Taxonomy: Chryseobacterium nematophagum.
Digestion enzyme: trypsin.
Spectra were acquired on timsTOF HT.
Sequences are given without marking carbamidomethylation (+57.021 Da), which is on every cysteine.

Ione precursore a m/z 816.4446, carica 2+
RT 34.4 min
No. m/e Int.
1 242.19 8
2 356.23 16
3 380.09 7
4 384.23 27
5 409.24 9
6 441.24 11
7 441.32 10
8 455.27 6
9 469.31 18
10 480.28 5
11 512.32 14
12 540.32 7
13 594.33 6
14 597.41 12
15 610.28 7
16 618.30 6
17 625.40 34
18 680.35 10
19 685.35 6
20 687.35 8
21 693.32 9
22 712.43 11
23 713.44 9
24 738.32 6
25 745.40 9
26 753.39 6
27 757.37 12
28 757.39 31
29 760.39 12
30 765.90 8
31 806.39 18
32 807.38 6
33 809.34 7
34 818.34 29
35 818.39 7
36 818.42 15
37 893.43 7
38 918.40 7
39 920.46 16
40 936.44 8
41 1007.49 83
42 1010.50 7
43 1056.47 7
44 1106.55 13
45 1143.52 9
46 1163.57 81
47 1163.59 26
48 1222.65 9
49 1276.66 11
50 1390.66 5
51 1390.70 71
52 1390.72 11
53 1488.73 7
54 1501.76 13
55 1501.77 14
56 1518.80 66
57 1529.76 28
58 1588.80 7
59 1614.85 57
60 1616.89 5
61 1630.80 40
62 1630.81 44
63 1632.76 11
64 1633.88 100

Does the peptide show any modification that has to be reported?
No modifications to list.

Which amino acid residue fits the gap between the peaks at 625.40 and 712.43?
Peak-to-peak difference 87.03; matches serine (S), residue mass 87.03.

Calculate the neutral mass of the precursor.
That works out to 1630.875 Da: (m/z − 1.00728) × 2.

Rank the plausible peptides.
IKNLGVSYYNAYVK (confidence 99%)

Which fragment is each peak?
242.19 = b2, 356.23 = b3, 384.23 = int(NLGV), 409.24 = y3, 441.32 = a4, 469.31 = b4, 480.28 = y4, 594.33 = y5, 597.41 = a6, 625.40 = b6, 685.35 = b12-NH3^2, 687.35 = y12-NH3^2, 712.43 = b7, 757.39 = y6, 920.46 = y7, 1007.49 = y8, 1106.55 = y9, 1163.57 = y10, 1276.66 = y11, 1390.70 = y12, 1501.77 = y13-NH3, 1518.80 = y13

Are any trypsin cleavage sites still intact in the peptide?
1 left uncut: after K2.

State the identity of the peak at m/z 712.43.
The signal at m/z 712.43 corresponds to b7, namely the first 7 residues (IKNLGVS), charge 1+.

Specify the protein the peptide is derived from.
DUF1398 domain-containing protein (D1631_09055, A0A3M7TIM4), residues 28 to 41; the same sequence is also encoded elsewhere (other genes: 1).